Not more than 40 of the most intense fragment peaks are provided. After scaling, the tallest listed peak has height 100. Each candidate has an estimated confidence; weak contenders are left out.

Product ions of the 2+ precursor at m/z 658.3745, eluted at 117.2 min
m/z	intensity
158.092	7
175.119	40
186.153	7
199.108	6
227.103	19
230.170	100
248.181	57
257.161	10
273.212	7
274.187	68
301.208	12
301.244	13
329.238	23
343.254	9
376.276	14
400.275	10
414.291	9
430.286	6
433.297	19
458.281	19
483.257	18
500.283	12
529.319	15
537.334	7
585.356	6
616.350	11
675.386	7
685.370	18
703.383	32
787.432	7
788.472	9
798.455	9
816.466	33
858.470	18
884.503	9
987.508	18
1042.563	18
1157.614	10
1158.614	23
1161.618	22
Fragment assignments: 175.119: y1 +R, 274.187: y2 +V, 500.283: y4 +PE, 787.432: y7 +SSL, 858.470: y8 +A, 987.508: y9 +E, 329.238: b1 +(tmt)-V, 458.281: b2 +E, 529.319: b3 +A, 616.350: b4 +S, 703.383: b5 +S, 816.466: b6 +L, 1042.563: b8 +PE, 158.092: y1-NH3, 257.161: y2-NH3, 483.257: y4-NH3, 685.370: b5-H2O, 798.455: b6-H2O, 301.244: a1, 430.286: a2, 675.386: a5, 788.472: a6, 199.108: internal PE-CO, 227.103: internal PE, 230.170: tag ion
Assignment: (tmt)-VEASSLPEVR
Estimated confidence: 0.99
Error: -0.1 ppm
Bonds covered: 8 of 9
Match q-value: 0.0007
Protein match: La-related protein 7 (LARP7, Q4G0J3)
Location: 282-291
Taxon: Homo sapiens

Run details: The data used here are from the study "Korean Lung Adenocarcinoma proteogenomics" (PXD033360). Species of origin: Homo sapiens. Experimental condition: material: lung tissue; clinical group: never-smoker lung adenocarcinoma without EGFR or ALK alteration; extract: tryptic peptides, high-pH reversed-phase fraction, global proteome; fraction: 2. Peptides were generated by digestion with trypsin. Mass spectrometer Q Exactive, fragmentation HCD.